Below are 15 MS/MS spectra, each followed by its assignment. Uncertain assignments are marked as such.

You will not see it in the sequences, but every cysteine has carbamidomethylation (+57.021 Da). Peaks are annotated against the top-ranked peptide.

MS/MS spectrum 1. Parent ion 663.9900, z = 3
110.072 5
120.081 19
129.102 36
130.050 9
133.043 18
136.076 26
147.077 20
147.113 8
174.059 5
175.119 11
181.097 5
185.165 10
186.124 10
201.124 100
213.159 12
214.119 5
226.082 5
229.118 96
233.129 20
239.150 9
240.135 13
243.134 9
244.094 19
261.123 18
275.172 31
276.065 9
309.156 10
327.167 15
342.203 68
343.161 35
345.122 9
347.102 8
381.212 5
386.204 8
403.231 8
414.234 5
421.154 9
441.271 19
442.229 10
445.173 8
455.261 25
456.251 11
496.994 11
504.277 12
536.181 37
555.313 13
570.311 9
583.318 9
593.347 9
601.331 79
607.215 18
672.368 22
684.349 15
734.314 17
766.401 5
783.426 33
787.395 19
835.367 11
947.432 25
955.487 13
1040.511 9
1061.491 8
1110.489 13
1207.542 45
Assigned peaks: 130.050 (y1-NH3); 133.043 (imm C(cam)); 136.076 (imm Y); 147.077 (y1); 185.165 (int LV-CO); 186.124 (int NV-CO); 201.124 (a2); 213.159 (int LV); 214.119 (int NV); 226.082 (int EN-H2O); 229.118 (b2); 233.129 (int PY-CO); 244.094 (int EN); 261.123 (int PY); 275.172 (y2); 276.065 (int CD); 309.156 (int PTQ-H2O); 327.167 (int PTQ); 342.203 (b3); 343.161 (int VEN); 347.102 (int CDA); 386.204 (y3-NH3); 403.231 (y3); 421.154 (int PYC); 441.271 (b4); 442.229 (int VENV); 455.261 (int PTQK); 504.277 (y4); 536.181 (int PYCD); 570.311 (b5); 583.318 (y5-H2O); 601.331 (y5); 607.215 (int PYCDA); 672.368 (y6); 766.401 (b7-NH3); 783.426 (b7); 787.395 (y7); 947.432 (y8); 1110.489 (y9); 1207.542 (y10)
Putative peptide: DLLVENVPYCDAPTQKQ
Confidence in the match: secure
Intensity explained: 78%

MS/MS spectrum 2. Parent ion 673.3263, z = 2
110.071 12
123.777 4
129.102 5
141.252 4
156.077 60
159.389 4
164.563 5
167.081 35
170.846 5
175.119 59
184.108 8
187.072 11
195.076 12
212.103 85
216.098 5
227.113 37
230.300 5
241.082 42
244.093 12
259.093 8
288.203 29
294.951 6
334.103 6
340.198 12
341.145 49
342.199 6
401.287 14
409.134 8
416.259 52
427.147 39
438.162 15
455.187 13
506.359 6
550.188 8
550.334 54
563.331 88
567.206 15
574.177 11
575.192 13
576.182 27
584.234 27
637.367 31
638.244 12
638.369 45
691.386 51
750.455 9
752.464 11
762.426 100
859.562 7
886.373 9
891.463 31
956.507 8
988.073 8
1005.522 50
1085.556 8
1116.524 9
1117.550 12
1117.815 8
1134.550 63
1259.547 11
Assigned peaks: 175.119 (y1); 184.108 (a2); 195.076 (b2-NH3); 212.103 (b2); 216.098 (int NE-CO); 244.093 (int NE); 288.203 (y2); 341.145 (b3); 416.259 (y3); 438.162 (b4-NH3); 455.187 (b4); 563.331 (y4); 567.206 (b5-NH3); 584.234 (b5); 638.244 (b6-NH3); 691.386 (y5); 762.426 (y6); 891.463 (y7); 1005.522 (y8); 1116.524 (y9-H2O); 1134.550 (y9)
Putative peptide: PNENEAQFQIR
Confidence in the match: secure
Intensity explained: 56%

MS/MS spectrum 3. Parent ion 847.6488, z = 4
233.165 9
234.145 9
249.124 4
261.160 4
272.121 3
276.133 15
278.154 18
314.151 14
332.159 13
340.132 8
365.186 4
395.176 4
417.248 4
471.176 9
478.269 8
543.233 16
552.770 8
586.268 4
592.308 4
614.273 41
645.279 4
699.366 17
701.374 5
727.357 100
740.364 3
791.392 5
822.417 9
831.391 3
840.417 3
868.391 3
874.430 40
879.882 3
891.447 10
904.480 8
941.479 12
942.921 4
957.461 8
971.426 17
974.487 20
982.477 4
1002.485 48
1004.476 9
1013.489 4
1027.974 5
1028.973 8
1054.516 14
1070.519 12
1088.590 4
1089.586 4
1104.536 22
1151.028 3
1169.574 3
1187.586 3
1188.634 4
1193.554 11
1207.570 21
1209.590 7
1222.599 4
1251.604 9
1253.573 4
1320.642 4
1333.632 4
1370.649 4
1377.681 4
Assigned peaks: 233.165 (int LF-CO); 249.124 (int TF); 261.160 (int LF); 272.121 (b4++); 276.133 (int FQ); 278.154 (y2); 314.151 (int PSF-H2O); 332.159 (int PSF); 478.269 (y4); 543.233 (b4); 592.308 (y5); 614.273 (b5); 727.357 (b6); 822.417 (y7-H2O); 840.417 (y7); 868.391 (y15-H2O++); 874.430 (b7); 941.479 (y8); 942.921 (y16++); 971.426 (y17++); 974.487 (a8); 1002.485 (b8); 1027.974 (y18++); 1070.519 (y9); 1151.028 (b20-NH3++); 1193.554 (y21++); 1207.570 (y10); 1320.642 (y11); 1333.632 (b11); 1377.681 (y12)
Putative peptide: RCPEALFQPSFLGMESCGIHETTFNSIMK
Confidence in the match: secure
Intensity explained: 68%

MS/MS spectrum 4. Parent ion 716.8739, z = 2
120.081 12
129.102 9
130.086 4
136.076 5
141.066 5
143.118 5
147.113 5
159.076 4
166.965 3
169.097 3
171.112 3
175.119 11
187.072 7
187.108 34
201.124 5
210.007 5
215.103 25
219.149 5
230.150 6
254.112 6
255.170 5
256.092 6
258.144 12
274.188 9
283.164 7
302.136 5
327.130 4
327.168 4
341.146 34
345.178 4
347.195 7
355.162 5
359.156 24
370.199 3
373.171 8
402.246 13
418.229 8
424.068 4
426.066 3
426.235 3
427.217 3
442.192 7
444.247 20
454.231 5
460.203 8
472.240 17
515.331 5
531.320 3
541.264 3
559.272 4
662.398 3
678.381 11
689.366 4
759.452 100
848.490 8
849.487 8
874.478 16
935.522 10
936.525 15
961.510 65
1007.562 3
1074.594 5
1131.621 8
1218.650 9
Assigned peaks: 120.081 (imm F); 143.118 (int GI-CO); 171.112 (int GI); 175.119 (y1); 187.108 (a2); 201.124 (int IS); 215.103 (b2); 258.144 (int SGI); 274.188 (y2); 302.136 (b3); 341.146 (b4-H2O); 345.178 (int SGIS); 359.156 (b4); 373.171 (int GISD); 402.246 (y3); 444.247 (a5); 454.231 (b5-H2O); 472.240 (b5); 515.331 (y4); 541.264 (b6-H2O); 559.272 (b6); 662.398 (y5); 759.452 (y6); 874.478 (y7); 961.510 (y8); 1074.594 (y9); 1131.621 (y10); 1218.650 (y11)
Putative peptide: DVSGISDPFLQVR
Confidence in the match: secure
Intensity explained: 69%

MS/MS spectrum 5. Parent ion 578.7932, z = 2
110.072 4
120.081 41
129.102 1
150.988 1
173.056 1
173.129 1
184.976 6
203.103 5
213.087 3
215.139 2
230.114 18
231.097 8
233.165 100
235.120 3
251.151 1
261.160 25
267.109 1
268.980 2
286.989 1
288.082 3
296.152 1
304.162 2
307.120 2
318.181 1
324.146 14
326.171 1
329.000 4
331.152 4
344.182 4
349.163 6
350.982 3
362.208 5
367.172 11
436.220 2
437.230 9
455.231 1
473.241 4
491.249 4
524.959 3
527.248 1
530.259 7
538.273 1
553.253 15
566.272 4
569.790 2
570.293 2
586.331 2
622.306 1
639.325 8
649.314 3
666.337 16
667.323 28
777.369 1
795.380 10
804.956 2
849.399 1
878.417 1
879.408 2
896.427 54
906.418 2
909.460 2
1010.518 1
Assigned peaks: 110.072 (imm H); 120.081 (imm F); 203.103 (int TE-CO); 213.087 (y2-NH3); 215.139 (int IT); 230.114 (y2); 231.097 (int TE); 233.165 (a2); 235.120 (int HP); 261.160 (b2); 296.152 (int WH-CO); 324.146 (int WH); 326.171 (int ITE-H2O); 344.182 (int ITE); 349.163 (y3-H2O); 362.208 (b3); 367.172 (y3); 437.230 (int IWH); 455.231 (b7-H2O++); 473.241 (b4-H2O); 491.249 (b4); 530.259 (int TEIW); 553.253 (y4); 566.272 (int EIWH); 569.790 (prec-H2O++); 570.293 (prec-H2O++ isotope); 649.314 (y5-NH3); 666.337 (y5); 777.369 (y6-H2O); 795.380 (y6); 878.417 (y7-H2O); 879.408 (y7-NH3); 896.427 (y7); 909.460 (b7-H2O)
Putative peptide: FITEIWHPN
Confidence in the match: secure
Intensity explained: 81%

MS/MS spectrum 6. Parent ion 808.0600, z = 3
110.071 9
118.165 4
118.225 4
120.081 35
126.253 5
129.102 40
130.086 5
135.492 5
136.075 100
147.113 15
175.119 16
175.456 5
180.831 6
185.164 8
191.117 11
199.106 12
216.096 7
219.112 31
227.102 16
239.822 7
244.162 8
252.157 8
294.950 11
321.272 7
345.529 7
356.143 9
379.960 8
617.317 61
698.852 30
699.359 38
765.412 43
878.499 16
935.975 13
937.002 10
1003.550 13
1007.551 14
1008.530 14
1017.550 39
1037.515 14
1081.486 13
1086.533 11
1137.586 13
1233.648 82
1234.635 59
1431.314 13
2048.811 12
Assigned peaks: 120.081 (imm F); 129.102 (y1-H2O); 130.086 (y1-NH3); 136.075 (imm Y); 147.113 (y1); 191.117 (int AF-CO); 199.106 (int PE-CO); 219.112 (int AF); 227.102 (int PE); 356.143 (int PEE); 617.317 (y11++); 698.852 (y12++); 699.359 (y12++ isotope); 765.412 (y7); 878.499 (y8); 1007.551 (y9); 1086.533 (y19++); 1233.648 (y11)
Putative peptide: SYKGEN(deam)KAFYPEEISSMVLTK
Confidence in the match: probable
Other contenders: SYKGENKAFYPEEISSMVLTK at M+1, outside chance
The extra dalton could be deamidation or an isotope peak.
Intensity explained: 63%

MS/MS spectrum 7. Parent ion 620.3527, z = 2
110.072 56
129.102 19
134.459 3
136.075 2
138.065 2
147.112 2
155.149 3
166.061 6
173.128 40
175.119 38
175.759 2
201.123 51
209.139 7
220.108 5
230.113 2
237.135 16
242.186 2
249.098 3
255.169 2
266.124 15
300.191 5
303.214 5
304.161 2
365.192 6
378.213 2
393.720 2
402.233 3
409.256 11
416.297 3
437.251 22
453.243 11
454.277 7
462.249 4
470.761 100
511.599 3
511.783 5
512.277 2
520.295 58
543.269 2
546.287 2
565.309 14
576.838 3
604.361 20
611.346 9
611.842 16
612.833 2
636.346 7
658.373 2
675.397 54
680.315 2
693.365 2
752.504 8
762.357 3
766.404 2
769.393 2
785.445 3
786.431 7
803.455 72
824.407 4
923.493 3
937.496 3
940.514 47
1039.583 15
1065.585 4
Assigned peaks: 110.072 (imm H); 173.128 (a2); 175.119 (y1); 201.123 (b2); 209.139 (int VH-CO); 237.135 (int VH); 242.186 (int LK); 266.124 (int HQ); 300.191 (b3); 303.214 (y2); 365.192 (int VHQ); 393.720 (y7-NH3++); 402.233 (y7++); 409.256 (a4); 416.297 (y3); 437.251 (b4); 462.249 (y8-NH3++); 470.761 (y8++); 511.783 (y9-NH3++); 520.295 (y9++); 565.309 (b5); 576.838 (y10++); 604.361 (y5); 611.346 (prec-H2O++); 611.842 (prec-NH3++); 636.346 (b6); 658.373 (y6-NH3); 675.397 (y6); 693.365 (b7); 786.431 (y7-NH3); 803.455 (y7); 824.407 (b8); 923.493 (y8-NH3); 937.496 (b9); 940.514 (y8); 1039.583 (y9); 1065.585 (b10)
Putative peptide: SIVHQAGMLKR
Confidence in the match: secure
Intensity explained: 88%

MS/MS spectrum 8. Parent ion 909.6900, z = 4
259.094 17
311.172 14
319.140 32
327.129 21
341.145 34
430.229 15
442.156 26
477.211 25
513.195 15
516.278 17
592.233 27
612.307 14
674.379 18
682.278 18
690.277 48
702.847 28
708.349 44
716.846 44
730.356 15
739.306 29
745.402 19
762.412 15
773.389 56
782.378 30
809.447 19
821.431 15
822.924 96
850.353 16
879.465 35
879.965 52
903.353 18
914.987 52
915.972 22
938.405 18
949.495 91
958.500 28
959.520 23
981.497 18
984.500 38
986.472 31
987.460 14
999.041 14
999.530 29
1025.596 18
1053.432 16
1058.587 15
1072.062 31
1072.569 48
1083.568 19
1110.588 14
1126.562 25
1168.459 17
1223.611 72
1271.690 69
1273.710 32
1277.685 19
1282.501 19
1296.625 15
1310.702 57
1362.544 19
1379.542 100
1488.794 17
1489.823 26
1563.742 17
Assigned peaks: 319.140 (y2); 327.129 (int PND); 442.156 (int PNDD); 477.211 (y4); 513.195 (int PNDDA); 592.233 (y5); 690.277 (y12++); 716.846 (b13++); 739.306 (y6); 773.389 (b14++); 809.447 (b8); 822.924 (b15++); 879.465 (b16++); 879.965 (b16++ isotope); 914.987 (b17++); 938.405 (y8); 949.495 (b18-H2O++); 958.500 (b18++); 987.460 (y18-NH3++); 999.530 (b19-NH3++); 1053.432 (y9); 1072.062 (b20++); 1072.569 (b20++ isotope); 1168.459 (y10); 1282.501 (y11); 1379.542 (y12)
Putative peptide: LVLGTHTSDEQNHLVIASVQLPNDDAQFDASHY at M+1
Confidence in the match: favoured
Other contenders: LVLGTHTSDEQNHLVIASVQ(deam)LPNDDAQFDASHY, outside chance
The extra dalton could be deamidation or an isotope peak.

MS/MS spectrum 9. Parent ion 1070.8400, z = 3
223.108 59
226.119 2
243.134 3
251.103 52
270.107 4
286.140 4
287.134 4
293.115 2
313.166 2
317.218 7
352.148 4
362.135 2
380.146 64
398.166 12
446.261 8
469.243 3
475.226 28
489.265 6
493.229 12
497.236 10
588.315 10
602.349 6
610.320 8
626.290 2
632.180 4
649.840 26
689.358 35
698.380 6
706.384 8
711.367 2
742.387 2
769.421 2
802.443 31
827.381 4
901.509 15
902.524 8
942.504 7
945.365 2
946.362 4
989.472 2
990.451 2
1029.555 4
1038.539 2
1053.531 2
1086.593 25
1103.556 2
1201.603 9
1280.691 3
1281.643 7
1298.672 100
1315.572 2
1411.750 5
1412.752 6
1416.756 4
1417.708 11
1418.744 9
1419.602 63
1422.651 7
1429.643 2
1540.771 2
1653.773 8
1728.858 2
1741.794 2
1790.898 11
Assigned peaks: 223.108 (int SY-CO); 243.134 (int EL); 251.103 (int SY); 270.107 (int PDG); 286.140 (y5-NH3++); 287.134 (y2-NH3); 293.115 (int YE); 362.135 (int SYE-H2O); 380.146 (int SYE); 398.166 (int PDGQ); 475.226 (y4); 493.229 (int SYEL); 497.236 (int PDGQV); 588.315 (y5); 610.320 (int PDGQVI); 649.840 (y12++); 689.358 (y6); 706.384 (y13++); 802.443 (y7); 901.509 (y8); 1029.555 (y9); 1086.593 (y10); 1201.603 (y11); 1281.643 (y12-NH3); 1298.672 (y12); 1411.750 (y13); 1412.752 (y13 isotope); 1790.898 (y16)
Putative peptide: (pyro)-QEMAMAASSSSVEKSYELPDGQVITIGNER
Confidence in the match: probable
Intensity explained: 73%

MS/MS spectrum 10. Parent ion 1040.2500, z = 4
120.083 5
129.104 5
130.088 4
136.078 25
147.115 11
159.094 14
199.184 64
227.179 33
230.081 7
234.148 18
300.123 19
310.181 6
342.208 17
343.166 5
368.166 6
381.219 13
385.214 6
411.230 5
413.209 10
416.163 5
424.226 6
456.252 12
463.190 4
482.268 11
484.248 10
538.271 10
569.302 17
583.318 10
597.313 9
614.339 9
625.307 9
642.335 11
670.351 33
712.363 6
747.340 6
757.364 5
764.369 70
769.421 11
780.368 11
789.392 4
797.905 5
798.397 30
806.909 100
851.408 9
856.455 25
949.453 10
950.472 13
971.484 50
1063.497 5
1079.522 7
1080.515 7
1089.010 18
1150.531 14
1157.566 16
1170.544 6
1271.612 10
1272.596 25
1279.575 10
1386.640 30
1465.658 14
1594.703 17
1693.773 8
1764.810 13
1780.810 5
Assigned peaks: 120.083 (imm F); 129.104 (y1-H2O); 130.088 (y1-NH3); 136.078 (imm Y); 147.115 (y1); 159.094 (imm W); 300.123 (int PSD); 310.181 (y2); 368.166 (int GFY); 413.209 (int PSDI); 424.226 (y3); 463.190 (int YPSD); 484.248 (int PSDIA); 538.271 (y4); 569.302 (b5-NH3); 583.318 (int PSDIAV); 747.340 (y6-NH3); 764.369 (y6); 949.453 (y8); 1063.497 (y9); 1089.010 (y19++); 1150.531 (y10); 1170.544 (y20++); 1272.596 (y22++); 1279.575 (y11); 1465.658 (y12); 1594.703 (y13); 1693.773 (y14); 1764.810 (y15)
Putative peptide: ELTKNQVSLTCLVKGFYPSDIAVEWESNGQPENNYK
Confidence in the match: probable
Intensity explained: 38%

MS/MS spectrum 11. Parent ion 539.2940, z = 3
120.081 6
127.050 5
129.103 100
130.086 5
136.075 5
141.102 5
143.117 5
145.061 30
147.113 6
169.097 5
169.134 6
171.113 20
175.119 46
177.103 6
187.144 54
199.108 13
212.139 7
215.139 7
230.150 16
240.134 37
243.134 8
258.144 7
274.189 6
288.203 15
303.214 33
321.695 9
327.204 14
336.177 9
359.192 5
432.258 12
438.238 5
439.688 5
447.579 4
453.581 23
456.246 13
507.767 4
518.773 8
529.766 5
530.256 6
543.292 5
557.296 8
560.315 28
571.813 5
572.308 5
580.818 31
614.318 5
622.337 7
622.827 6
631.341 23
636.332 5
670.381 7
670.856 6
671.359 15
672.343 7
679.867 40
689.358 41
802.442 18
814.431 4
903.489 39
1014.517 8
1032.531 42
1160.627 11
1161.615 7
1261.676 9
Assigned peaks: 145.061 (b1); 171.113 (int PT-CO); 175.119 (y1); 187.144 (int TI-CO); 199.108 (int PT); 215.139 (int TI); 230.150 (a2); 240.134 (b2-H2O); 243.134 (int IE); 258.144 (b2); 303.214 (y2); 327.204 (a3); 336.177 (y5-H2O++); 359.192 (int TKE); 432.258 (y3); 438.238 (b4-H2O); 453.581 (y11+++); 456.246 (b4); 507.767 (y8-H2O++); 543.292 (y4-NH3); 557.296 (int PTKET); 560.315 (y4); 571.813 (y9-H2O++); 572.308 (y9-NH3++); 580.818 (y9++); 622.337 (y10-H2O++); 622.827 (y10-NH3++); 631.341 (y10++); 670.381 (int PTKETI); 670.856 (y11-H2O++); 679.867 (y11++); 689.358 (y5); 802.442 (y6); 814.431 (b7); 903.489 (y7); 1014.517 (y8-H2O); 1032.531 (y8); 1160.627 (y9); 1261.676 (y10)
Putative peptide: (carb)-TLPTKETIEQEKR
Confidence in the match: secure
Intensity explained: 73%

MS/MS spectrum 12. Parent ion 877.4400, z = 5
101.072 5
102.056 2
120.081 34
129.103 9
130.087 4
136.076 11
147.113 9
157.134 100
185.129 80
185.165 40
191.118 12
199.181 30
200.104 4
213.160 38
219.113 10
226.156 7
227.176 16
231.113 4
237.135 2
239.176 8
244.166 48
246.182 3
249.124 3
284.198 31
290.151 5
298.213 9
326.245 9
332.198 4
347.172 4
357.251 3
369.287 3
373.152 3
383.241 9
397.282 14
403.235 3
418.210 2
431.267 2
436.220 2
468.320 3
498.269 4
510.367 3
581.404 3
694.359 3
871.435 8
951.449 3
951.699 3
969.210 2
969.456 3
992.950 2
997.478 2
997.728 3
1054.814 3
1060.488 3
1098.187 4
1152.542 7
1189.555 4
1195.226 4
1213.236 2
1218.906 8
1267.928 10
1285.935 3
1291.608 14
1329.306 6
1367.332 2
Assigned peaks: 101.072 (imm Q); 102.056 (imm E); 120.081 (imm F); 136.076 (imm Y); 157.134 (a2); 185.129 (b2); 185.165 (int LV-CO); 191.118 (int AF-CO); 199.181 (int LI-CO); 200.104 (int AQ); 213.160 (int LV); 219.113 (int AF); 227.176 (int LI); 237.135 (int HV); 284.198 (b3); 290.151 (int AFA); 298.213 (int LIA); 326.245 (int LVL); 332.198 (int IAF); 347.172 (int FAQ); 369.287 (a4); 397.282 (b4); 403.235 (int IAFA); 418.210 (int AFAQ); 510.367 (b5); 581.404 (b6); 1367.332 (y35+++)
Putative peptide: ALVLIAFAQYLQQCPFEDHVKLVNEVTEFAKTCVADES
Confidence in the match: uncertain

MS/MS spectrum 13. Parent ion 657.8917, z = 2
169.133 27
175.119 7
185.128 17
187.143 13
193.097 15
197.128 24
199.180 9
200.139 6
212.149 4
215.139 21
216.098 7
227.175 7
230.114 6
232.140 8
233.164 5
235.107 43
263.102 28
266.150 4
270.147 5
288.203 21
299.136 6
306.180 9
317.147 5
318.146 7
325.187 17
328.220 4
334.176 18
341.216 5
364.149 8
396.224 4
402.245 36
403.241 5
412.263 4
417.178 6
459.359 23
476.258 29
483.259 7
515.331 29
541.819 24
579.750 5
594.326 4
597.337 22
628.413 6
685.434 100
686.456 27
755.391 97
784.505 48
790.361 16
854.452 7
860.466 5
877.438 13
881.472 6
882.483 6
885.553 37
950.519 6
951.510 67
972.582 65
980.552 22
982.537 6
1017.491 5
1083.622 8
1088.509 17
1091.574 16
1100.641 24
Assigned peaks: 175.119 (y1); 187.143 (a2); 197.128 (b2-H2O); 199.180 (int II-CO); 215.139 (b2); 216.098 (int QS); 227.175 (int II); 230.114 (int TQ); 232.140 (y2); 299.136 (int TQS-H2O); 317.147 (int TQS); 325.187 (b3-H2O); 341.216 (int GIIG); 402.245 (y4); 515.331 (y5); 541.819 (y11-H2O++); 628.413 (y6); 685.434 (y7); 784.505 (y8); 885.553 (y9); 972.582 (y10); 1100.641 (y11)
Putative peptide: LTQSTVGIIGLGR
Confidence in the match: secure
Intensity explained: 44%

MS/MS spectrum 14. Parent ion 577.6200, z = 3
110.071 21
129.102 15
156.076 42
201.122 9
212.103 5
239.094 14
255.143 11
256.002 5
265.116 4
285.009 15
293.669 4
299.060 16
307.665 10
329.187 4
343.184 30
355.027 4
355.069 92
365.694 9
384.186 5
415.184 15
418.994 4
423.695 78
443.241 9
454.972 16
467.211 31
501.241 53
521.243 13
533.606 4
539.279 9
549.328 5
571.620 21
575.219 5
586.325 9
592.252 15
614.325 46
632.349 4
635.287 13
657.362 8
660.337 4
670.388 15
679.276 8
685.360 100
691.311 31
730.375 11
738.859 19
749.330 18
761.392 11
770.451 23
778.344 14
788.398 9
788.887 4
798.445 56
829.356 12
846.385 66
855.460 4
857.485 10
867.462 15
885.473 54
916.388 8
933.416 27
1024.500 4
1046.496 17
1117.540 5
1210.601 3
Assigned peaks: 110.071 (imm H); 156.076 (y1); 201.122 (int LS); 212.103 (int PN); 255.143 (y2); 307.665 (b5++); 343.184 (b6++); 384.186 (y3); 415.184 (y7-NH3++); 423.695 (y7++); 443.241 (b8++); 467.211 (y8++); 501.241 (b4); 521.243 (y4); 539.279 (y14+++); 571.620 (prec-H2O+++); 586.325 (a5); 614.325 (b5); 635.287 (y5); 657.362 (a6); 685.360 (b6); 691.311 (int PNNHEV); 738.859 (b13++); 749.330 (y6); 770.451 (a7); 788.398 (b14++); 798.445 (b7); 829.356 (y7-NH3); 846.385 (y7); 857.485 (a8); 867.462 (b8-H2O); 885.473 (b8); 916.388 (y8-NH3); 933.416 (y8); 1046.496 (y9); 1117.540 (y10); 1210.601 (b11)
Putative peptide: DRTQIALSPNNHEVH
Confidence in the match: secure
Intensity explained: 75%

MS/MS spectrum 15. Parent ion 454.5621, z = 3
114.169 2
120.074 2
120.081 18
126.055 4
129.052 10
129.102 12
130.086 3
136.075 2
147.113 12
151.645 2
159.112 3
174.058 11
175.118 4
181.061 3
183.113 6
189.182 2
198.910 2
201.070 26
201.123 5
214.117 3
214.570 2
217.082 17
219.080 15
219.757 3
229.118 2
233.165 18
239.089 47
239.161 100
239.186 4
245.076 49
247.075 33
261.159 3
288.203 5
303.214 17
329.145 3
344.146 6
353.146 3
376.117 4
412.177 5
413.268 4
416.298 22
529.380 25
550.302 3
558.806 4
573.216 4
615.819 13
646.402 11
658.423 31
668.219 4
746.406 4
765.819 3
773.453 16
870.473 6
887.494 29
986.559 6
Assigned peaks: 129.102 (y1-H2O); 130.086 (y1-NH3); 147.113 (y1); 219.080 (a2); 247.075 (b2); 303.214 (y2); 329.145 (int VND); 344.146 (int DEV); 376.117 (b3); 416.298 (y3); 529.380 (y4); 615.819 (y10++); 658.423 (y5); 773.453 (y6); 870.473 (y7-NH3); 887.494 (y7); 986.559 (y8)
Putative peptide: MDEVNDELIRK
Confidence in the match: secure
Intensity explained: 39%

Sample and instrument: Material from Homo sapiens was analysed. How were the ions fragmented? By HCD.